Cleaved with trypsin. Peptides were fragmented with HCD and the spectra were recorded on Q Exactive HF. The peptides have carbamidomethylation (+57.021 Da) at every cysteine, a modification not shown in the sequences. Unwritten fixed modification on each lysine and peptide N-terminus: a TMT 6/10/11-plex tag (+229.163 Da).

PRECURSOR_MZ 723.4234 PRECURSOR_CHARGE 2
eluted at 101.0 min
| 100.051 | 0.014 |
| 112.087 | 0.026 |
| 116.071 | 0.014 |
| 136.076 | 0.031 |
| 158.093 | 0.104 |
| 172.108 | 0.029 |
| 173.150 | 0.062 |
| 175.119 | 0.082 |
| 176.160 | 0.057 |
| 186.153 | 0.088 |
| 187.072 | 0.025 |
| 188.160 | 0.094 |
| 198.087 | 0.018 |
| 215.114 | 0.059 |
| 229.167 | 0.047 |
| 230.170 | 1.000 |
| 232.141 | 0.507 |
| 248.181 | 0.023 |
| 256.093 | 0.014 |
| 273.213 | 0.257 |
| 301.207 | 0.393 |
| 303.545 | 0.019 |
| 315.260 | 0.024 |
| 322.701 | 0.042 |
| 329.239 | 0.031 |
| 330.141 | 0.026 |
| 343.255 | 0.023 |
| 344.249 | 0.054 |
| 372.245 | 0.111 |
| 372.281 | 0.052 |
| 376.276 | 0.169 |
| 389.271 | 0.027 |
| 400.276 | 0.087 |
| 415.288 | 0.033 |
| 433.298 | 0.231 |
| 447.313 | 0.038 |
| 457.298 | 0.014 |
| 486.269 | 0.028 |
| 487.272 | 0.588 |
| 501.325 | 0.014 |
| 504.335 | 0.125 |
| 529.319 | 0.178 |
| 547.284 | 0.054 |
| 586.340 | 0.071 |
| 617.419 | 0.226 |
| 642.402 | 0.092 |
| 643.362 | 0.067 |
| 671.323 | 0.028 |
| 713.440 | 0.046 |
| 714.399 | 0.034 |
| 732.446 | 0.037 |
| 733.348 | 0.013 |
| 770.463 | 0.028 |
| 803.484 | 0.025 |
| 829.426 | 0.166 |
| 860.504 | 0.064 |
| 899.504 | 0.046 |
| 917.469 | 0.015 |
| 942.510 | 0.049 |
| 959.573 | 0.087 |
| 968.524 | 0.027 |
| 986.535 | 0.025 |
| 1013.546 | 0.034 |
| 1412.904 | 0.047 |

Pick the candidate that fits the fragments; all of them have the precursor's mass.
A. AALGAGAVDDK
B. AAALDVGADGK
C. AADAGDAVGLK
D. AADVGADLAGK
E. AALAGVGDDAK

The answer is D. Count of matched b and y ions: 3 for A, 6 for B, 5 for C, 17 for D and 4 for E.

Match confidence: very high, 99%
Fragment annotation: {"internal AD": 187.07, "tag ion": 230.17, "a_1": 273.21, "b_1": 301.21, "a_2": 344.25, "b_2": 372.25, "y_1": 376.28, "y_2-H2O": 415.29, "y_2": 433.30, "b_3": 487.27, "y_3": 504.34, "b_4": 586.34, "y_4": 617.42, "b_5": 643.36, "b_6": 714.40, "y_5": 732.45, "y_6": 803.48, "b_7": 829.43, "y_7": 860.50, "b_8": 942.51, "y_8": 959.57, "b_9": 1013.55}